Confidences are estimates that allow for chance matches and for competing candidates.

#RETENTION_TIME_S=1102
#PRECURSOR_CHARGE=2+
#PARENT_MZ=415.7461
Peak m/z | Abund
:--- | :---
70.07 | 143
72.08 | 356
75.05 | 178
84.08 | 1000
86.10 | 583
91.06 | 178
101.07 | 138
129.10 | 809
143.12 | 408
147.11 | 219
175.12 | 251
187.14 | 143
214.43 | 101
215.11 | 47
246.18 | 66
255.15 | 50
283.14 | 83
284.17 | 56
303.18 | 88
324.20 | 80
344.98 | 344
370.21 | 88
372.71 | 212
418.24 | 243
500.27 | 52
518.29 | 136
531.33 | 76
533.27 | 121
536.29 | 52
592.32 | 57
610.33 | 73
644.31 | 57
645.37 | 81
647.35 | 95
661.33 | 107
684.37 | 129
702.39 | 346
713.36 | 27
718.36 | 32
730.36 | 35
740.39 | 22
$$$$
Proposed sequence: KGNISVGR
Reliability: 99%
Precursor error: +0.8 ppm
Intensity explained: 42%
Cleavages seen: 5 of 7
Taxon: Plasmodium falciparum
Observed mass: 829.478 Da
Order not shown by the fragments: S5-G7
Annotation: 175.12 -> y_1 | 418.24 -> y_4 | 531.33 -> y_5 | 645.37 -> y_6 | 702.39 -> y_7 | 215.11 -> y_2-NH3 | 283.14 -> b_3-NH3 | 72.08 -> V immonium | 84.08 -> K-NH3 immonium | 86.10 -> L/I immonium

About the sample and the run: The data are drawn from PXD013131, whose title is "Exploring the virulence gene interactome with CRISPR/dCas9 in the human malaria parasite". The biological material was derived from Plasmodium falciparum 3D7. Conditions of this sample: strain: 3D7. Digestion was done with trypsin. The peptide ions were fragmented by HCD; the mass spectrometer was Q Exactive HF-X.